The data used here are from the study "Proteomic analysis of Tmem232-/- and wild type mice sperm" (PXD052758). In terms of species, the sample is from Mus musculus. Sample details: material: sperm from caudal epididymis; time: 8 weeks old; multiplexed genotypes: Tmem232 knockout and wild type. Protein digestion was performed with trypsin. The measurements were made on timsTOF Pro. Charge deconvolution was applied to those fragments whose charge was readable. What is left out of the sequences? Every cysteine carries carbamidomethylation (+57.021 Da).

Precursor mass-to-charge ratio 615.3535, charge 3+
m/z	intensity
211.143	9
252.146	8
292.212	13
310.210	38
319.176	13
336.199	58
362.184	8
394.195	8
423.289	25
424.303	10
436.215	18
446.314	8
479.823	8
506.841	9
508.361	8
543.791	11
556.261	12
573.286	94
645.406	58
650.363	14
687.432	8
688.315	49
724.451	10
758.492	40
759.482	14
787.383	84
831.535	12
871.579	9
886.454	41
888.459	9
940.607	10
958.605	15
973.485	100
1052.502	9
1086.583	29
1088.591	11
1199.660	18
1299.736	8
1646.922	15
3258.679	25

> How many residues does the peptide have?
16 residues.

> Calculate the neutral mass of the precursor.
M = (m/z − 1.00728) × 3 = 1843.039 Da.

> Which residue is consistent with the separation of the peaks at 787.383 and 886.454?
The match is valine (V): gap 99.071, residue mass 99.068.

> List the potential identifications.
VVHPLVLLSVVDHFNR
Est. probability: 99%

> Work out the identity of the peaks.
573.286: y4; 688.315: y5; 787.383: y6; 394.195: y6++; 886.454: y7; 973.485: y8; 1086.583: y9; 543.791: y9++; 1199.660: y10; 336.199: b3; 645.406: b6; 758.492: b7; 871.579: b8; 958.605: b9; 556.261: y4-NH3; 940.607: b9-H2O; 211.143: int. PL; 310.210: int. PLV